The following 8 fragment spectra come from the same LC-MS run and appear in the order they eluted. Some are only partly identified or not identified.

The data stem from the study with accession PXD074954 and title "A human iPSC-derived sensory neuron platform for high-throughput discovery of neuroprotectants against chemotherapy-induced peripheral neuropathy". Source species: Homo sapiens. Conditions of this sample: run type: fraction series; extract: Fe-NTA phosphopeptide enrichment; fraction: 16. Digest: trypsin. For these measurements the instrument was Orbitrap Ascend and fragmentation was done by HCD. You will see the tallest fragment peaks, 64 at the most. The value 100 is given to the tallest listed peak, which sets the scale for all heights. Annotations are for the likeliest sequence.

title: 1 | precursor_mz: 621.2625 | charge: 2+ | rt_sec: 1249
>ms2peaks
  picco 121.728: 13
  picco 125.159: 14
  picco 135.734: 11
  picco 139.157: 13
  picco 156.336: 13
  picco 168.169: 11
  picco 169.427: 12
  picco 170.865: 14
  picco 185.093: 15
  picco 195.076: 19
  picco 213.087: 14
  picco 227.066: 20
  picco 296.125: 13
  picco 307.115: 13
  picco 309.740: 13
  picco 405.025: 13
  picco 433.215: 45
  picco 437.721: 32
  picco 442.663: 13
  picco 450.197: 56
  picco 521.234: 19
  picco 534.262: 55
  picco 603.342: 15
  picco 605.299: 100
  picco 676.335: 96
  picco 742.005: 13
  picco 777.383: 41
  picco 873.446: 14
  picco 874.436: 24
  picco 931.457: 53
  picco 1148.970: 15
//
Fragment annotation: 433.215 [y4]; 534.262 [y5 +T]; 605.299 [y6 +A]; 676.335 [y7 +A]; 777.383 [y8 +T]; 874.436 [y9 +P]; 437.721 [y9^2+]; 931.457 [y10 +G]; 213.087 [b2-H3PO4]
Interpretation: [Acetyl]-S[Phospho]TGPTAATGSNR
Assignment confidence: 80%
Competing matches: [Acetyl]-ST[Phospho]GPTAATGSNR [15%]
Positional isomers that this scan does not fully resolve.
Protein match: Vesicle-associated membrane protein 3 (VAMP3, Q15836)
Precursor neutral mass: 1240.510 Da

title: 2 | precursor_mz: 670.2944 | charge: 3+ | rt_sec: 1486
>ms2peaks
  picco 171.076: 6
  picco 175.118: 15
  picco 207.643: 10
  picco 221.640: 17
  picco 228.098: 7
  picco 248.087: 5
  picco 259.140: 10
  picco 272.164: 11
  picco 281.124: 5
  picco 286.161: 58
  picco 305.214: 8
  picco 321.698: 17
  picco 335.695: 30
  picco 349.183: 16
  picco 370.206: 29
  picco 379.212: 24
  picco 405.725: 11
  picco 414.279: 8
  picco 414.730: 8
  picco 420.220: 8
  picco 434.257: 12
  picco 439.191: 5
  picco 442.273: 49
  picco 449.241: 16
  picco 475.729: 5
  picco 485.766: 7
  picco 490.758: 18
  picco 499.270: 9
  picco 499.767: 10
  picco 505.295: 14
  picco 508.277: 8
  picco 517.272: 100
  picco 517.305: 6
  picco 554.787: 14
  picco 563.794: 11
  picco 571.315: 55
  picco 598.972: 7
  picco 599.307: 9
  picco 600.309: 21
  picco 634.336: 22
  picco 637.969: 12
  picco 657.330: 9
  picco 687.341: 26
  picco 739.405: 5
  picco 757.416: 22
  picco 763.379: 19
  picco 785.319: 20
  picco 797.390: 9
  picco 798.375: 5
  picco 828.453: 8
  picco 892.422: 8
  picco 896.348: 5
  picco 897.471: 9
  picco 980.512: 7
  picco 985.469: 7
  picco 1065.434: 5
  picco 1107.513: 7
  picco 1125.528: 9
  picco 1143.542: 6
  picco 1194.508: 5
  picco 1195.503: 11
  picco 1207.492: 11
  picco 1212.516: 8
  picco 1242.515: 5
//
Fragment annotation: 175.118 [y1 +R]; 349.183 [y3 +SS]; 420.220 [y4 +A]; 517.272 [y5 +P]; 259.140 [y5^2+]; 785.319 [y7 +ST[Phospho]]; 442.273 [b1 +[TMTpro]-H]; 221.640 [b1^2+]; 571.315 [b2 +E]; 286.161 [b2^2+]; 335.695 [b3^2+ +V]; 757.416 [b4 +S]; 379.212 [b4^2+]; 828.453 [b5 +A]; 414.730 [b5^2+]; 600.309 [y6-H3PO4]; 687.341 [y7-H3PO4]; 896.348 [y8-NH3]; 739.405 [b4-H2O]; 370.206 [b4-H2O^2+]; 405.725 [b5-H2O^2+]; 897.471 [b6-H3PO4]; 449.241 [b6-H3PO4^2+]; 499.767 [b7-H3PO4^2+]; 563.794 [b8-H3PO4^2+]; 414.279 [a1]; 305.214 [intact tag]
Interpretation: [TMTpro]-HEVSAS[Phospho]TQST[Phospho]PASSR
Assignment confidence: 90%
Competing matches: nothing close
Theoretical neutral mass: 2007.8625 Da
Error: -0.5 ppm
Protein match: Spectrin beta chain, non-erythrocytic 1 (SPTBN1, Q01082)
Precursor neutral mass: 2007.861 Da

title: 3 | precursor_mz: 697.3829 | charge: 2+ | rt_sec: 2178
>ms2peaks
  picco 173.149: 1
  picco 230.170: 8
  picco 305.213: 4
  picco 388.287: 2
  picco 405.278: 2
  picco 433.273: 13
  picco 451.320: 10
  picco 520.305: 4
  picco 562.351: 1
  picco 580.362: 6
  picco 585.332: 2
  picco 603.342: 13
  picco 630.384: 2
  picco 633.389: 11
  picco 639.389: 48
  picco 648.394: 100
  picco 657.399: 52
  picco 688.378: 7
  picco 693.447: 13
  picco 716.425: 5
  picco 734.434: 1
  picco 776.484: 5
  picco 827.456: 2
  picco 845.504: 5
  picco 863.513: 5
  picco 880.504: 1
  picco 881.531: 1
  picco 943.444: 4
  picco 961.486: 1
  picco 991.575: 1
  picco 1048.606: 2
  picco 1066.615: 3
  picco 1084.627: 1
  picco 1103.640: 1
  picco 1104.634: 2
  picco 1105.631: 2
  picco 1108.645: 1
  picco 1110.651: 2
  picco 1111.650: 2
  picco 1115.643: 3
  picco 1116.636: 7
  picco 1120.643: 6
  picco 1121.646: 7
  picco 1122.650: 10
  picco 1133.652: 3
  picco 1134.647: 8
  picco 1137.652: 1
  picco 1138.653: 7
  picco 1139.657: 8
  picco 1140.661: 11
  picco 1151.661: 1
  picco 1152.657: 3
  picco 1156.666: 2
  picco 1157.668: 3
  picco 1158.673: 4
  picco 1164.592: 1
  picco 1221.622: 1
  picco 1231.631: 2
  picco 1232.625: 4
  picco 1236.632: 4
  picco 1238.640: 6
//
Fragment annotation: 451.320 [y1 +K[TMTpro]]; 580.362 [y2 +E]; 693.447 [y3 +I]; 961.486 [y5 +TS[Phospho]]; 433.273 [b2 +[TMTpro]-GA]; 943.444 [b6]; 562.351 [y2-H2O]; 863.513 [y5-H3PO4]; 603.342 [b4-H3PO4]; 716.425 [b5-H3PO4]; 405.278 [a2]; 648.394 [parent-H3PO4^2+]; 688.378 [parent-H2O^2+]; 305.213 [intact tag]
Interpretation: [TMTpro]-GATS[Phospho]IEK[TMTpro]
Assignment confidence: 70%
Competing matches: [TMTpro]-GAST[Phospho]IEK[TMTpro] [15%]; [TMTpro]-GAT[Phospho]SIEK[TMTpro] [15%]
Precursor neutral mass: 1392.751 Da

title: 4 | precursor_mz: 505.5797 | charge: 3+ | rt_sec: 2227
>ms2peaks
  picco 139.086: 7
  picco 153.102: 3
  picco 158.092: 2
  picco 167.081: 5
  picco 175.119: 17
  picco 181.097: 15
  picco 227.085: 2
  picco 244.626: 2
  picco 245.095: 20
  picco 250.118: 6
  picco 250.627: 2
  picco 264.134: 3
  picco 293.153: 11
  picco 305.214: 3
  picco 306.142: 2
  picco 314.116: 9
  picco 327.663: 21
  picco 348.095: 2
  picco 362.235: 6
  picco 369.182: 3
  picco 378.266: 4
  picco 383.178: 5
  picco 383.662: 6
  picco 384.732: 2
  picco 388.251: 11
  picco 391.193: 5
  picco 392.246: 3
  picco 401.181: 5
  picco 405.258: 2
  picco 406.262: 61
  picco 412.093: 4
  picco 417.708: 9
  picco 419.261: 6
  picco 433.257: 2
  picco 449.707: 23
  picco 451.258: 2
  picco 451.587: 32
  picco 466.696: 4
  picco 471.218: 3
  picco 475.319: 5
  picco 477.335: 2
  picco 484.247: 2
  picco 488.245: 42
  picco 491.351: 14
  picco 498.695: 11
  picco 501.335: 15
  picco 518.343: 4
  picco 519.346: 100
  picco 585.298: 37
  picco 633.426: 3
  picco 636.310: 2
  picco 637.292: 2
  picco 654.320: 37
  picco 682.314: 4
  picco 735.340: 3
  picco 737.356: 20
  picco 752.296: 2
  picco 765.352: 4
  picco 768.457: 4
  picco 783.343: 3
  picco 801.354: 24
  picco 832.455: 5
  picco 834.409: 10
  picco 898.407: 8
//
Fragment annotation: 175.119 [y1 +R]; 391.193 [y3 +SE]; 488.245 [y4 +P]; 244.626 [y4^2+]; 585.298 [y5 +P]; 293.153 [y5^2+]; 752.296 [y6 +S[Phospho]]; 498.695 [y8^2+ +PM[Oxidation]]; 406.262 [b1 +[TMTpro]-T]; 519.346 [b2 +L]; 158.092 [y1-NH3]; 471.218 [y4-NH3]; 654.320 [y6-H3PO4]; 327.663 [y6-H3PO4^2+]; 801.354 [y7-H3PO4]; 401.181 [y7-H3PO4^2+]; 898.407 [y8-H3PO4]; 449.707 [y8-H3PO4^2+]; 466.696 [y8-CH4SO^2+]; 501.335 [b2-H2O]; 832.455 [b5-H3PO4]; 378.266 [a1]; 491.351 [a2]; 484.247 [parent-CH4SO^3+]; 245.095 [int(PM[Oxidation])]; 412.093 [int(PM[Oxidation]S[Phospho])]; 305.214 [intact tag]
Interpretation: [TMTpro]-TLPM[Oxidation]S[Phospho]PPSER
Assignment confidence: 99%
Competing matches: nothing close
Theoretical neutral mass: 1513.7172 Da
Error: +0.0 ppm
Protein match: Zinc finger and BTB domain-containing protein 5 (ZBTB5, O15062)
Precursor neutral mass: 1513.717 Da

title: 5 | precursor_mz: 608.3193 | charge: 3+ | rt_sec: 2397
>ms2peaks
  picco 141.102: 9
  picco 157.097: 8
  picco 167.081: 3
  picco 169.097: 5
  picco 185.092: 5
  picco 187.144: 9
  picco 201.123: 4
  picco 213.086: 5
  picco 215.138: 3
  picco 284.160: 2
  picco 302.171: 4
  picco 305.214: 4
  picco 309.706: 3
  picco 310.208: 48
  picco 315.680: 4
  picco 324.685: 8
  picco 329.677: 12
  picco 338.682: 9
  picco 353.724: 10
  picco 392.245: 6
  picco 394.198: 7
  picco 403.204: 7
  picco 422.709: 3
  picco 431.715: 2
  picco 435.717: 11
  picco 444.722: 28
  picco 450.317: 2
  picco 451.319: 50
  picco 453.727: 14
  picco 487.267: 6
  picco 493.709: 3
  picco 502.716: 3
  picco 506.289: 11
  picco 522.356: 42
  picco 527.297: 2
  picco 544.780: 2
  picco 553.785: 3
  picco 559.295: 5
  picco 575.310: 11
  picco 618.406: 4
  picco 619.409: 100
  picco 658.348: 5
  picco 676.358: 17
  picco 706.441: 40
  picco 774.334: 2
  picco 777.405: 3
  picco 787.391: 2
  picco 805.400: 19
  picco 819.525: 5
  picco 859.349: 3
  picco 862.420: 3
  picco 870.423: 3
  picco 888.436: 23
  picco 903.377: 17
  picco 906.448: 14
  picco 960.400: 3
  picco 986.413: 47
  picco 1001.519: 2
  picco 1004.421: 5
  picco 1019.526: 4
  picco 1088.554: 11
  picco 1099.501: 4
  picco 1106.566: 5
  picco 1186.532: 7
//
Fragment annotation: 451.319 [y1 +K[TMTpro]]; 522.356 [y2 +A]; 619.409 [y3 +P]; 310.208 [y3^2+]; 706.441 [y4 +S]; 353.724 [y4^2+]; 819.525 [y5 +L]; 392.245 [b1 +[TMTpro]-S]; 506.289 [b2 +N]; 774.334 [b4 +S[Phospho]T]; 903.377 [b5 +E]; 1004.421 [b6 +T]; 575.310 [b3-H3PO4]; 676.358 [b4-H3PO4]; 805.400 [b5-H3PO4]; 906.448 [b6-H3PO4]; 986.413 [b6-H2O]; 1019.526 [b7-H3PO4]; 1099.501 [b7-H2O]; 1106.566 [b8-H3PO4]; 1186.532 [b8-H2O]; 141.102 [int(PA-CO)]; 157.097 [int(SP-CO)]; 167.081 [int(SP-H2O)]; 169.097 [int(PA)]; 185.092 [int(SP)]; 187.144 [int(TL-CO)]; 201.123 [int(LS)]; 215.138 [int(TL)]; 284.160 [int(TLS-H2O)]; 302.171 [int(TLS)]; 305.214 [intact tag]
Interpretation: [TMTpro]-SNS[Phospho]TETLSPAK[TMTpro]
Assignment confidence: 90%
Competing matches: [TMTpro]-SNST[Phospho]ETLSPAK[TMTpro] [10%]
Positional isomers that this scan does not fully resolve.
Theoretical neutral mass: 1821.9371 Da
Error: -0.5 ppm
Protein match: Disintegrin and metalloproteinase domain-containing protein 22 (ADAM22, Q9P0K1)
Precursor neutral mass: 1821.936 Da

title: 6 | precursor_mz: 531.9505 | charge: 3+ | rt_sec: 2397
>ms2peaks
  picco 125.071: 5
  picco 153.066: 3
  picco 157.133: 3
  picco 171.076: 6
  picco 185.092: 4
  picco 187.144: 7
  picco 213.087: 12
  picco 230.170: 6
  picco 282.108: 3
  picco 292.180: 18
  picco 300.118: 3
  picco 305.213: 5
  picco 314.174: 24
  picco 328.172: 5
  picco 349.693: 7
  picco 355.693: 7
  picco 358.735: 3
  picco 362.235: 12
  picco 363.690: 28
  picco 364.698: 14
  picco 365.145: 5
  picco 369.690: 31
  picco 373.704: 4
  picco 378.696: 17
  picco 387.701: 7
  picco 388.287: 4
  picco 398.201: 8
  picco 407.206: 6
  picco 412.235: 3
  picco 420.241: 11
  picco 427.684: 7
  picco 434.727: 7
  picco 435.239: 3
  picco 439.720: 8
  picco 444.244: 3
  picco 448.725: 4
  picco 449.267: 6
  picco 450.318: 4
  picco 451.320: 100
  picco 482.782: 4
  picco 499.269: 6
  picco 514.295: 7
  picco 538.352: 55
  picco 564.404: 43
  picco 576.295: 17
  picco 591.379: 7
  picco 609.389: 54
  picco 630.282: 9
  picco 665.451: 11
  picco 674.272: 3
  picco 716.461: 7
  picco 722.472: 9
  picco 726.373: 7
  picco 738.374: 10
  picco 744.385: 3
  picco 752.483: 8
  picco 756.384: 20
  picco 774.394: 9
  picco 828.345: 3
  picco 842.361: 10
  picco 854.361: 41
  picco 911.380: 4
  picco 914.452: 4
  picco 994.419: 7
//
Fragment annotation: 451.320 [y1 +K[TMTpro]]; 538.352 [y2 +S]; 609.389 [y3 +A]; 722.472 [y4 +L]; 420.241 [b1 +[TMTpro]-D]; 674.272 [b3 +SS[Phospho]]; 591.379 [y3-H2O]; 576.295 [b3-H3PO4]; 774.394 [b5-H3PO4]; 854.361 [b5-H2O]; 305.213 [intact tag]
Interpretation: [TMTpro]-DSS[Phospho]PTLASK[TMTpro]
Assignment confidence: 75%
Competing matches: [TMTpro]-DS[Phospho]SPTLASK[TMTpro] [25%]
Positional isomers that this scan does not fully resolve.
Protein match: Signal-induced proliferation-associated 1-like protein 1 (SIPA1L1, O43166)
Precursor neutral mass: 1592.830 Da

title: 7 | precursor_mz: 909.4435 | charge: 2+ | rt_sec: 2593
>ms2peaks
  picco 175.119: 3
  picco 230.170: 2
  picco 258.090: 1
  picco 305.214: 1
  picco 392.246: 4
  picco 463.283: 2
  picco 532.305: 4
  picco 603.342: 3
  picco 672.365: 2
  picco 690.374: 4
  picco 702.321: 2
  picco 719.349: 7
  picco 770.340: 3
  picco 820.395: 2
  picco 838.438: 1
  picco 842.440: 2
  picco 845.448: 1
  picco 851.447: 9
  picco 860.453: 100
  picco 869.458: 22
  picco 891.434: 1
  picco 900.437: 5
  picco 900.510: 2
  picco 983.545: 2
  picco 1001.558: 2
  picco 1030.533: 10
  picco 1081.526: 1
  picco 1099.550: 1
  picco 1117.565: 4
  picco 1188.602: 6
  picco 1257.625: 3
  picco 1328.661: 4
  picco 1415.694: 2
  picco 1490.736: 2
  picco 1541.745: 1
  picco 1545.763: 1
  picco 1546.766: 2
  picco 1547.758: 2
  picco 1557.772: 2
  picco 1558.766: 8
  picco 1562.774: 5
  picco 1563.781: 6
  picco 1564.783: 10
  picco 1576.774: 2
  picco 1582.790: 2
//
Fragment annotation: 175.119 [y1 +R]; 719.349 [y6]; 820.395 [y7 +T]; 1030.533 [y9 +PL]; 1117.565 [y10 +S]; 1188.602 [y11 +A]; 392.246 [b1 +[TMTpro]-S]; 463.283 [b2 +A]; 702.321 [y6-NH3]; 1257.625 [y12-H3PO4]; 1328.661 [y13-H3PO4]; 532.305 [b3-H3PO4]; 603.342 [b4-H3PO4]; 690.374 [b5-H3PO4]; 770.340 [b5-H2O]; 900.510 [b7-H3PO4]; 1001.558 [b8-H3PO4]; 1081.526 [b8-H2O]; 860.453 [parent-H3PO4^2+]; 900.437 [parent-H2O^2+]; 258.090 [int(PC[Carbamidomethyl])]; 305.214 [intact tag]
Interpretation: [TMTpro]-SAS[Phospho]ASPLTPC[Carbamidomethyl]SVTR
Assignment confidence: 99%
Competing matches: nothing close
Theoretical neutral mass: 1816.8715 Da
Error: +0.5 ppm
Protein match: MAP7 domain-containing protein 1 (MAP7D1, Q3KQU3)
Precursor neutral mass: 1816.872 Da

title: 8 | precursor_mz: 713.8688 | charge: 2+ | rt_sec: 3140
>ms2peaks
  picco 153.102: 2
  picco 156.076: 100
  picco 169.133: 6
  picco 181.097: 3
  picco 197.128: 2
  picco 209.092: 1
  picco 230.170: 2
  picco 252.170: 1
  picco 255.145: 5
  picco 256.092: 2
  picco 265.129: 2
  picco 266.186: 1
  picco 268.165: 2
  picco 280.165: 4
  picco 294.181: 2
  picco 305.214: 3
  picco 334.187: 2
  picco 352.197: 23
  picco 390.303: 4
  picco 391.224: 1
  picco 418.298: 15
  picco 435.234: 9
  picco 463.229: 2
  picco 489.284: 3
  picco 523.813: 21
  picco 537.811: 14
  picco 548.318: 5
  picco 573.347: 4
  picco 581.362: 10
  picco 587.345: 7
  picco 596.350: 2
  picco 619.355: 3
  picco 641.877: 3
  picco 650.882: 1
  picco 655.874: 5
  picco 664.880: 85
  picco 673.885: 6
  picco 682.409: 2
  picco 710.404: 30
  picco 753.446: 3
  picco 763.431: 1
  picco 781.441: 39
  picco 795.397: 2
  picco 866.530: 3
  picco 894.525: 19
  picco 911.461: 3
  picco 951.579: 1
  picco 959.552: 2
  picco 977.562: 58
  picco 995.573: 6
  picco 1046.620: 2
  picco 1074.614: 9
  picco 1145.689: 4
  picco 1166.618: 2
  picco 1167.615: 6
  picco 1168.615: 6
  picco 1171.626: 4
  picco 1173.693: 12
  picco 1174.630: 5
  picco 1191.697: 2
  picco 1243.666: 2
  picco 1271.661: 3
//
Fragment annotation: 156.076 [y1 +H]; 255.145 [y2 +V]; 352.197 [y3 +P]; 418.298 [b1 +[TMTpro]-L]; 581.362 [b2 +Y]; 710.404 [b3 +E]; 781.441 [b4 +A]; 894.525 [b5 +L]; 1271.661 [b8 +T[Phospho]PV]; 334.187 [y3-H2O]; 435.234 [y4-H3PO4]; 548.318 [y5-H3PO4]; 619.355 [y6-H3PO4]; 911.461 [y8-H3PO4]; 763.431 [b4-H2O]; 977.562 [b6-H3PO4]; 1074.614 [b7-H3PO4]; 1173.693 [b8-H3PO4]; 390.303 [a1]; 682.409 [a3]; 753.446 [a4]; 866.530 [a5]; 1243.666 [a8]; 664.880 [parent-H3PO4^2+]; 169.133 [int(PV-CO)]; 197.128 [int(PV)]; 305.214 [intact tag]
Interpretation: [TMTpro]-LYEALT[Phospho]PVH
Assignment confidence: 99%
Competing matches: nothing close
Theoretical neutral mass: 1425.7230 Da
Error: +0.1 ppm
Protein match: Cleavage and polyadenylation specificity factor subunit 3 (CPSF3, Q9UKF6)
Precursor neutral mass: 1425.723 Da